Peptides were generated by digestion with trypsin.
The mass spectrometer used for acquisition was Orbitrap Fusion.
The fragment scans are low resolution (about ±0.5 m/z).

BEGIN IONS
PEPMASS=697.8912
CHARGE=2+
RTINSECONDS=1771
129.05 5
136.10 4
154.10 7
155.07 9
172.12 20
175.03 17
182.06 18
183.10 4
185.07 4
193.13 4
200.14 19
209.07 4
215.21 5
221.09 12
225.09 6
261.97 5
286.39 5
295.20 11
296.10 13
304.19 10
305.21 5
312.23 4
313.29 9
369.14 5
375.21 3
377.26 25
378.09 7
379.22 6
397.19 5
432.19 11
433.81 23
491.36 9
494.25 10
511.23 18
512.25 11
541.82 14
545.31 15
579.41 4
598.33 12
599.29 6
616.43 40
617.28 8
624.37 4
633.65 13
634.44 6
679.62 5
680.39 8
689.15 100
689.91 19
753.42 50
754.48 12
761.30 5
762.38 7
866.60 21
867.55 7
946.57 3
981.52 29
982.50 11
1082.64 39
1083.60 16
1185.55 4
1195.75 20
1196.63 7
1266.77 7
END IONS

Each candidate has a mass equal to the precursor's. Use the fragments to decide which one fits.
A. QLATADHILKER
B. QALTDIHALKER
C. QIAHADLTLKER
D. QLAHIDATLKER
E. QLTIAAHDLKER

It is B, QALTDIHALKER. Matched fragment ions of the b and y series: 12 for A, 19 for B, 10 for C, 10 for D and 7 for E.

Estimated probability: 0.99
Peak identities: 172.12 a2+, 175.03 y1+, 182.06 b2-H2O+, 200.14 b2+, 295.20 b3-H2O+, 296.10 b3-NH3+, 304.19 y2+, 313.29 b3+, 377.26 y6++, 397.19 b4-NH3+, 432.19 y3+, 433.81 y7++, 491.36 y8++, 511.23 b5-H2O+, 541.82 y9++, 545.31 y4+, 598.33 y5-H2O+ or y10++, 616.43 y5+, 617.28 y5+ iso1, 624.37 b6-H2O+, 689.15 p-H2O++, 753.42 y6+, 754.48 y6+ iso1, 762.38 b7-NH3+, 866.60 y7+, 867.55 y7+ iso1, 946.57 b9-NH3+, 981.52 y8+, 982.50 y8+ iso1, 1082.64 y9+, 1083.60 y9+ iso1, 1195.75 y10+, 1196.63 y10+ iso1, 1266.77 y11+